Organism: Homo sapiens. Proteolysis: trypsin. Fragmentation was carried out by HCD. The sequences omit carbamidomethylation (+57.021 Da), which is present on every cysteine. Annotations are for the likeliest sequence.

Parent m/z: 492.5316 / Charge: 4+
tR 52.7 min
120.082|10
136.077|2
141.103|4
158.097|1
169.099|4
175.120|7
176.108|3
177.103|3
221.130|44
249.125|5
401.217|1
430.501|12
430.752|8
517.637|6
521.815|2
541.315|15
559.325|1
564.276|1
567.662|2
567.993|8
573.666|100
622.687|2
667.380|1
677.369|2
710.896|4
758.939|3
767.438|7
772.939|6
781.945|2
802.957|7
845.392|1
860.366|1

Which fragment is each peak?
175.120 is y1 +R | 401.217 is y3 +PE | 677.369 is y5 +IY | 517.637 is y12³⁺ | 541.315 is y13³⁺ +A | 573.666 is y14³⁺ +P | 430.501 is y14⁴⁺ | 622.687 is y15³⁺ +F | 249.125 is b2 +TF | 667.380 is y10-NH3²⁺ | 710.896 is y11-NH3²⁺ | 767.438 is y12-NH3²⁺ | 802.957 is y13-NH3²⁺ | 221.130 is a2 | 141.103 is int PA-CO | 169.099 is int PA | 120.082 is immonium F | 136.077 is immonium Y | 430.752 is y14⁴⁺ isotope

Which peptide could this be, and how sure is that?
TFPALSTRFIRIYPER - 99%